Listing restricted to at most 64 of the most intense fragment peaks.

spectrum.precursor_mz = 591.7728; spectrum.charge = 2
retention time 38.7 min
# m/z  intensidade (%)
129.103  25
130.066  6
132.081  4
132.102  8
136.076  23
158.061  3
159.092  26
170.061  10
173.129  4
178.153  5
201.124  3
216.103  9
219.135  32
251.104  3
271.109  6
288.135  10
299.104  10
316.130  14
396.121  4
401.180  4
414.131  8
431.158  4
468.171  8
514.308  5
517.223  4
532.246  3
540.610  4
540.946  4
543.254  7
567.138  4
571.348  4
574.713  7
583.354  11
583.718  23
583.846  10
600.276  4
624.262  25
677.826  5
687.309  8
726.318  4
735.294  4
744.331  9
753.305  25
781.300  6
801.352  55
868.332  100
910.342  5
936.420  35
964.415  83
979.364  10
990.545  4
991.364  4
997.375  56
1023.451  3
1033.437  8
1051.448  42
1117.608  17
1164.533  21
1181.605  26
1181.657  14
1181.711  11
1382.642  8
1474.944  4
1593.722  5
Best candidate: REEQGSGGYSL
Certainty: 99%
Close rivals: n/a
Modified residues: none | Molecular formula: C48H75N15O20 | Matched intensity: 36% | Cleavages seen: 7 of 10 | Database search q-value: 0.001 | Source protein: Transcription factor E2F7 (E2F7, Q96AV8) | Location: 433-443 | Residues the ladder does not order: R1-Q4
Fragment assignments: 964.415 [b_9] | 801.352 [b_8] | 1051.448 [b_10] | 936.420 [a_9] | 219.135 [y_2] | 136.076 [imm. Y] | 744.331 [b_7] | 1033.437 [b_10-H2O] | 687.309 [b_6] | 132.102 [y_1] | 543.254 [b_4] | 401.180 [b_8²⁺] | 726.318 [b_7-H2O] | 517.223 [b_10-H2O²⁺] | 600.276 [b_5] | 1023.451 [a_10] | 201.124 [y_2-H2O]

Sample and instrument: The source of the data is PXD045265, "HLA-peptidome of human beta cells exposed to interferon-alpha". This sample is of Homo sapiens origin. Recorded for this sample: strain: ECN90 beta-cell line; material: pancreatic beta cells; treatment: interferon-alpha; fraction: even HPLC fractions pool. No enzymatic digestion preceded the measurement of these peptides. These spectra were measured on Q Exactive HF.